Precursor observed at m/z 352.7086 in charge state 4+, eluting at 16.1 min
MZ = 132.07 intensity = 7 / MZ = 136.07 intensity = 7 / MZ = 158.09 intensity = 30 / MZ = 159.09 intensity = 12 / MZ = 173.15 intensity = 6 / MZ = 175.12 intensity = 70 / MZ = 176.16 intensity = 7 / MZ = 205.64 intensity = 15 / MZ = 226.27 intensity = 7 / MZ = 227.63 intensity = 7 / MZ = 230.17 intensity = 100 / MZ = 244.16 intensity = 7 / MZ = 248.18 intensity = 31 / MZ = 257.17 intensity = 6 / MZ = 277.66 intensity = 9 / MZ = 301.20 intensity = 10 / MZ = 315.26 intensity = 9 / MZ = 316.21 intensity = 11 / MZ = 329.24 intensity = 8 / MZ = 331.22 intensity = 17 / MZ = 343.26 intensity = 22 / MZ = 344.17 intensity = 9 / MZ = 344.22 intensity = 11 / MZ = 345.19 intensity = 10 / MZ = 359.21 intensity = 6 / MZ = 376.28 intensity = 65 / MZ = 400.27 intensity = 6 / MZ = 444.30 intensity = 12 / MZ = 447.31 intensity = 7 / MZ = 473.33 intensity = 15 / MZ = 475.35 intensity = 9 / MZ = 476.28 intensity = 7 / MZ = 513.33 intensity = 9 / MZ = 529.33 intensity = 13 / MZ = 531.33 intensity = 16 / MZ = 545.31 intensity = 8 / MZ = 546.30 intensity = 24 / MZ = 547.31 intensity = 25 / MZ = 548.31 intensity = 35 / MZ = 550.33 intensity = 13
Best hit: [+229.1629]-AHSEQIHK[+229.1629], probability 90%
PTMs: a TMT 6/10/11-plex tag on the N-terminus and a TMT 6/10/11-plex tag on K8
Formula: C56[13C]8H104N16[15N]2O17
Precursor mass error: +1.2 ppm
Explained intensity: 30%
Source protein: Neuron navigator 3 (NAV3, Q8IVL0)
Precursor neutral mass: 1406.805 Da
Stretches of unproven order: H2-I6
Ions assigned: 230.17 whole tag, 257.17 y2(2+), 277.66 y7(4+), 301.20 b1, 376.28 y1, 513.33 y2, 545.31 y7-H2O(2+)

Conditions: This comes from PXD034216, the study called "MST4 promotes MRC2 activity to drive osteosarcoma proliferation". Taxonomy: Homo sapiens. The sample: strain: SaOS-2; material: osteosarcoma cells; tmt mix: MST4 overexpression and empty vector control, three replicates each. Proteins were proteolysed with trypsin. Mass spectrometer Orbitrap Fusion, fragmentation HCD.